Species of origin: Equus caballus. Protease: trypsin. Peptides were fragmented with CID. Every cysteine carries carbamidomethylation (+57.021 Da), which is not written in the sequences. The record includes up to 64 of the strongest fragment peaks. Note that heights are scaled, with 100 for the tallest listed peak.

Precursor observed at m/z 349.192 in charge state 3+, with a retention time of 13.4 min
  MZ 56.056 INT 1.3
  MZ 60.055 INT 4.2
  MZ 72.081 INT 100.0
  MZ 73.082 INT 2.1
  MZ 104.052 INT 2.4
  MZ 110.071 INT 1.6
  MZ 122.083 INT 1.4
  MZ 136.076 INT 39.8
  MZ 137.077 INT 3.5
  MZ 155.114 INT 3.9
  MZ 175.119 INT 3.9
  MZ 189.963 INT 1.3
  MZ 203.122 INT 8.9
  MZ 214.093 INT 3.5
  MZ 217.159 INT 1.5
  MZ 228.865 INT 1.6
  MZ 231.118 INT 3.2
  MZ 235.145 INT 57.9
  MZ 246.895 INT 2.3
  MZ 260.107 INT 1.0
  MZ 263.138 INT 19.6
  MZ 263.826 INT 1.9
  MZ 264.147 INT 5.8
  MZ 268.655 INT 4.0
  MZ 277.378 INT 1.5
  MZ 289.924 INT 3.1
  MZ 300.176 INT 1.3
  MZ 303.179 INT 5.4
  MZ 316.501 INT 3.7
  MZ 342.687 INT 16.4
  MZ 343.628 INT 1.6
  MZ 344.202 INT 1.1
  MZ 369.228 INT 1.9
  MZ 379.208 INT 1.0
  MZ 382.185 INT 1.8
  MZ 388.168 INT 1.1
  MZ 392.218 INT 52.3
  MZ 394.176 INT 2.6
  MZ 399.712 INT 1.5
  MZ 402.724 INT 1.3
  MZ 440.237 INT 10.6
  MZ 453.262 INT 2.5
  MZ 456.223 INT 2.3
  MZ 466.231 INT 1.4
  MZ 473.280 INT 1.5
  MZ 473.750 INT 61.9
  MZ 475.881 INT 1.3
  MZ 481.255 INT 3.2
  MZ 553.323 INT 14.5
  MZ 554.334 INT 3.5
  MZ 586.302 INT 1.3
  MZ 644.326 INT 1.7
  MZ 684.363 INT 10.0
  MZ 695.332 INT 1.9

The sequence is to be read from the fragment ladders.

The neutral mass calculated from the precursor m/z 349.192 and charge 3+ is 1044.554 Da.

y fragments, read from the C-terminus, starting with one water and one proton (19.018):
y1 175.119: +156.101 = R
y2 303.179: +128.060 = Q
y3 440.237: +137.058 = H
y4 553.323: +113.086 = L/I
y5 684.363: +131.040 = M
Remaining mass between the last y ion and MH+: 361.20 = a gap of unknown composition

Reading, N- to C-terminus: [361.20]MLHQR (unresolved stretches are given as masses). Read L as L or I.

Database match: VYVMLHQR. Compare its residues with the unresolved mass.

361.20 Da is VYV, whose residues add up to 361.200.
Total: 1044.554 Da calculated, 1044.554 Da from the precursor.

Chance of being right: 0.99
Interpreted peaks: 72.081 (imm(V)) | 104.052 (imm(M)) | 110.071 (imm(H)) | 136.076 (imm(Y)) | 175.119 (y1) | 203.122 (int(VM-28)) | 231.118 (int(VM)) | 235.145 (a2) | 263.138 (b2) | 268.655 (y4-17(2+)) | 303.179 (y2) | 342.687 (y5(2+)) | 344.202 (b3-18) | 379.208 (int(LHQ)) | 392.218 (y6(2+)) | 440.237 (y3) | 473.750 (y7(2+)) | 553.323 (y4) | 684.363 (y5)